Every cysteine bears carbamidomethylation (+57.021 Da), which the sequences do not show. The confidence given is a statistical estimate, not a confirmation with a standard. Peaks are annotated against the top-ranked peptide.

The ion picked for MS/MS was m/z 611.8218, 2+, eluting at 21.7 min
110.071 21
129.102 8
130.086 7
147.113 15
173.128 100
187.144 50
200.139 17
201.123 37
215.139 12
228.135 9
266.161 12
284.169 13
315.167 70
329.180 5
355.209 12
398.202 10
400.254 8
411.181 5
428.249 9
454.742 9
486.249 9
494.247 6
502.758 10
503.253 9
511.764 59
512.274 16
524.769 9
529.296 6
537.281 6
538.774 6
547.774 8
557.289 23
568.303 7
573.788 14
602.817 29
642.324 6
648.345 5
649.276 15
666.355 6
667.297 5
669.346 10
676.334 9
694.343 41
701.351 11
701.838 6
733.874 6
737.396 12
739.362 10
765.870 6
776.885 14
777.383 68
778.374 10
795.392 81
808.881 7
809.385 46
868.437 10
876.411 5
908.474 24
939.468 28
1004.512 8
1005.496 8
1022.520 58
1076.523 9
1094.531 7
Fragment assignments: [(147.113, "y1 +K"), (284.169, "y2 +H"), (355.209, "y3 +A"), (486.249, "y4 +M"), (557.289, "y5 +A"), (694.343, "y6 +H"), (795.392, "y7 +T"), (398.202, "y7^2"), (908.474, "y8 +I"), (454.742, "y8^2"), (1022.520, "y9 +N"), (511.764, "y9^2"), (568.303, "y10^2 +I"), (201.123, "b2 +SI"), (315.167, "b3 +N"), (428.249, "b4 +I"), (529.296, "b5 +T"), (666.355, "b6 +H"), (737.396, "b7 +A"), (868.437, "b8 +M"), (939.468, "b9 +A"), (1076.523, "b10 +H"), (538.774, "b10^2"), (129.102, "y1-H2O"), (130.086, "y1-NH3"), (266.161, "y2-H2O"), (777.383, "y7-H2O"), (778.374, "y7-NH3"), (1004.512, "y9-H2O"), (1005.496, "y9-NH3"), (502.758, "y9-H2O^2"), (503.253, "y9-NH3^2"), (512.274, "b5-NH3"), (648.345, "b6-H2O"), (173.128, "a2"), (400.254, "a4"), (602.817, "prec-H2O^2"), (187.144, "internal IT-CO"), (200.139, "internal IN-CO"), (215.139, "internal IT"), (228.135, "internal IN"), (329.180, "internal NIT"), (411.181, "internal HAMA"), (110.071, "immonium H")]
Putative IDs:
* SINITHAMAHK (almost certain)
PTMs: none; Elemental formula: C52H87N17O15S; Matched intensity: 83%; Bond coverage: 10 of 10; Neutral mass: 1221.629 Da

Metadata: Conditions of this sample: run type: standard. Dissociation method: HCD. These are synthetic peptides, not a digest.